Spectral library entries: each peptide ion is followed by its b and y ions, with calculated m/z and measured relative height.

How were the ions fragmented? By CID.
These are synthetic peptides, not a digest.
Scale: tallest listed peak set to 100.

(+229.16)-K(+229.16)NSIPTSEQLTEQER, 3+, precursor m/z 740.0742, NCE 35
(294.218 3)[b1^2]  (304.162 1)[y2]  (351.239 11)[b2^2]  (394.755 78)[b3^2]  (432.220 12)[y3]
(451.297 100)[b4^2]  (452.230 6)[y7^2]  (499.824 3)[b5^2]  (550.347 13)[b6^2]  (561.263 6)[y4]
(587.428 3)[b1]  (593.863 6)[b7^2]  (658.385 26)[b8^2]  (659.318 34)[y11^2]  (662.310 24)[y5]
(701.471 2)[b2]  (715.860 2)[y12^2]  (722.414 32)[b9^2]  (775.394 14)[y6]  (778.956 20)[b10^2]
(788.503 9)[b3]  (829.480 8)[b11^2]  (894.001 12)[b12^2]  (901.587 39)[b4]  (903.453 20)[y7]
(958.030 6)[b13^2]  (1022.552 12)[b14^2]  (1032.496 27)[y8]  (1099.688 1)[b6]  (1119.528 15)[y9]
(1220.575 7)[y10]  (1315.762 2)[b8]  (1317.628 73)[y11]  (1430.712 2)[y12]  (1517.744 1)[y13]
(1631.787 1)[y14]

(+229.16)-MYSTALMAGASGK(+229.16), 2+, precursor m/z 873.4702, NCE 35
(360.216 2)[y6^2]  (361.211 32)[b1]  (376.276 13)[y1]  (433.297 24)[y2]  (520.329 41)[y3]
(524.274 33)[b2]  (591.366 22)[y4]  (611.306 27)[b3]  (648.388 94)[y5]  (693.368 2)[y12^2]
(712.354 41)[b4]  (719.425 99)[y6]  (783.391 89)[b5]  (850.465 95)[y7]  (896.475 100)[b6]
(963.549 63)[y8]  (1027.515 76)[b7]  (1034.587 38)[y9]  (1098.552 59)[b8]  (1135.634 26)[y10]
(1155.574 23)[b9]  (1222.666 41)[y11]  (1226.611 23)[b10]  (1313.643 12)[b11]  (1370.665 3)[b12]
(1385.730 36)[y12]

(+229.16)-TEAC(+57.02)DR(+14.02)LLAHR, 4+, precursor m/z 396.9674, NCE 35
(156.593 4)[y2^2]  (175.119 7)[y1]  (192.111 5)[y3^2]  (248.653 3)[y4^2]  (260.505 5)[y6^3]
(298.847 2)[y7^3]  (312.178 18)[y2]  (331.218 7)[b1]  (352.191 29)[y8^3]  (375.870 100)[y9^3]
(383.215 47)[y3]  (390.254 7)[y6^2]  (447.767 64)[y7^2]  (460.260 40)[b2]  (470.917 5)[b10^3]
(488.740 18)[b6^2]  (496.299 7)[y4]  (527.782 86)[y8^2]  (531.298 17)[b3]  (545.282 57)[b7^2]
(563.301 24)[y9^2]  (601.824 18)[b8^2]  (637.342 8)[b9^2]

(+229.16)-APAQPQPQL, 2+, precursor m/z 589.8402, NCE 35
(260.160 1)[y2]  (301.207 7)[b1]  (357.213 78)[y3]  (469.297 6)[b3]  (485.272 3)[y4]
(582.325 37)[y5]  (597.356 44)[b4]  (710.383 2)[y6]  (822.467 100)[b6]  (878.473 8)[y8]

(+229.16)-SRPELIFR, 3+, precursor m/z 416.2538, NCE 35
(175.119 23)[y1]  (218.139 2)[y3^2]  (237.155 39)[b2^2]  (274.681 1)[y4^2]  (285.682 5)[b3^2]
(317.202 9)[b1]  (322.187 31)[y2]  (339.203 2)[y5^2]  (350.203 47)[b4^2]  (387.729 21)[y6^2]
(406.745 43)[b5^2]  (435.271 58)[y3]  (463.287 73)[b6^2]  (465.780 4)[y7^2]  (473.303 9)[b2]
(536.821 100)[b7^2]  (548.355 69)[y4]  (677.398 10)[y5]  (699.399 3)[b4]  (774.451 28)[y6]
(812.483 2)[b5]  (925.567 6)[b6]

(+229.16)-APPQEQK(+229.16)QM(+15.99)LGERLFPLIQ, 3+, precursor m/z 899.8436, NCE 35
(301.207 21)[b1]  (470.297 14)[y4]  (619.369 7)[b7^2]  (683.398 14)[b8^2]  (730.450 14)[y6]
(752.414 14)[b5]  (813.458 43)[b10^2]  (841.969 21)[b11^2]  (880.473 14)[b6]  (886.551 7)[y7]
(973.558 14)[y14^2]  (1038.080 7)[y15^2]  (1041.083 14)[b14^2]  (1072.615 14)[y9]  (1114.617 57)[b15^2]
(1150.635 7)[y17^2]  (1199.162 100)[y18^2]  (1219.685 14)[b17^2]  (1276.227 21)[b18^2]

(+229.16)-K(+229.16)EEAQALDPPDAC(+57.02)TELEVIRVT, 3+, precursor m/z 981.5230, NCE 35
(423.260 2)[b3^2]  (458.779 3)[b4^2]  (488.319 1)[y4]  (522.808 7)[b5^2]  (558.327 7)[b6^2]
(587.388 3)[y5]  (614.869 9)[b7^2]  (672.382 100)[b8^2]  (716.471 3)[b2]  (720.909 4)[b9^2]
(751.880 2)[y13^2]  (769.435 2)[b10^2]  (800.406 42)[y14^2]  (826.948 2)[b11^2]  (829.514 6)[y7]
(845.513 4)[b3]  (857.919 3)[y15^2]  (862.467 4)[b12^2]  (914.461 4)[y16^2]  (916.550 5)[b4]
(942.482 9)[b13^2]  (949.980 20)[y17^2]  (958.557 6)[y8]  (1014.009 1)[y18^2]  (1044.609 2)[b5]
(1049.528 1)[y19^2]  (1057.527 2)[b15^2]  (1059.604 2)[y9]  (1114.069 1)[b16^2]  (1115.646 2)[b6]
(1178.591 2)[b17^2]  (1219.635 2)[y10]  (1228.125 2)[b18^2]  (1228.730 6)[b7]  (1290.672 5)[y11]
(1343.757 17)[b8]  (1405.699 3)[y12]  (1502.752 2)[y13]  (1599.805 25)[y14]  (1714.832 2)[y15]

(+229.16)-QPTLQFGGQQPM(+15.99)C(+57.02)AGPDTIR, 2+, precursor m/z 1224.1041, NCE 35
(358.229 26)[b1]  (389.251 28)[y3]  (455.282 2)[b2]  (504.278 2)[y4]  (556.329 17)[b3]
(601.330 11)[y5]  (658.352 30)[y6]  (669.413 28)[b4]  (729.389 20)[y7]  (797.472 55)[b5]
(889.420 19)[y8]  (944.540 38)[b6]  (946.443 4)[y17^2]  (996.967 1)[y18^2]  (1001.562 19)[b7]
(1036.455 8)[y9]  (1045.493 10)[y19^2]  (1058.583 15)[b8]  (1133.508 81)[y10]  (1186.642 35)[b9]
(1261.566 9)[y11]  (1314.700 100)[b10]  (1389.625 4)[y12]  (1411.753 3)[b11]  (1446.646 12)[y13]
(1503.668 32)[y14]  (1558.789 4)[b12]  (1650.736 25)[y15]  (1718.819 4)[b13]  (1778.795 10)[y16]
(1789.856 9)[b14]  (1846.878 5)[b15]  (1891.879 5)[y17]  (1992.927 2)[y18]

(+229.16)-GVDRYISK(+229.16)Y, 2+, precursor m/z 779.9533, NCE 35
(386.260 3)[b2]  (410.729 8)[b5^2]  (451.763 100)[y5^2]  (501.287 15)[b3]  (510.787 1)[b7^2]
(529.813 18)[y6^2]  (539.339 2)[y2]  (626.371 5)[y3]  (636.861 1)[y8^2]  (657.388 4)[b4]
(689.416 22)[b8^2]  (739.455 4)[y4]  (902.518 7)[y5]  (933.536 2)[b6]  (1020.568 1)[b7]
(1058.620 13)[y6]

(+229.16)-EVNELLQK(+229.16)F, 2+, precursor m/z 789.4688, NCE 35
(359.213 31)[b1]  (458.281 19)[b2]  (523.344 32)[y2]  (572.324 15)[b3]  (651.403 33)[y3]
(701.367 49)[b4]  (706.929 100)[b8^2]  (764.487 41)[y4]  (814.451 37)[b5]  (877.571 35)[y5]
(927.535 37)[b6]  (1006.613 13)[y6]  (1055.593 28)[b7]  (1120.656 35)[y7]  (1219.725 26)[y8]

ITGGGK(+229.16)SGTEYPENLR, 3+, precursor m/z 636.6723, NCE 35
(215.139 7)[b2]  (272.160 5)[b3]  (288.203 4)[y2]  (314.674 6)[y5^2]  (329.182 1)[b4]
(372.234 4)[b6^2]  (386.203 2)[b5]  (396.206 6)[y6^2]  (402.246 10)[y3]  (415.750 6)[b7^2]
(444.261 8)[b8^2]  (460.727 2)[y7^2]  (494.785 11)[b9^2]  (511.251 5)[y8^2]  (531.289 8)[y4]
(539.762 11)[y9^2]  (559.306 72)[b10^2]  (583.278 37)[y10^2]  (628.341 82)[y5]  (640.838 2)[b11^2]
(689.364 6)[b12^2]  (743.461 5)[b6]  (753.885 8)[b13^2]  (761.907 10)[y11^2]  (790.418 17)[y12^2]
(791.405 39)[y6]  (810.907 4)[b14^2]  (818.928 16)[y13^2]  (830.493 8)[b7]  (847.439 100)[y14^2]
(867.449 6)[b15^2]  (887.515 5)[b8]  (897.963 10)[y15^2]  (920.447 22)[y7]  (1021.495 12)[y8]
(1078.516 8)[y9]  (1117.605 2)[b10]  (1165.548 4)[y10]  (1280.668 2)[b11]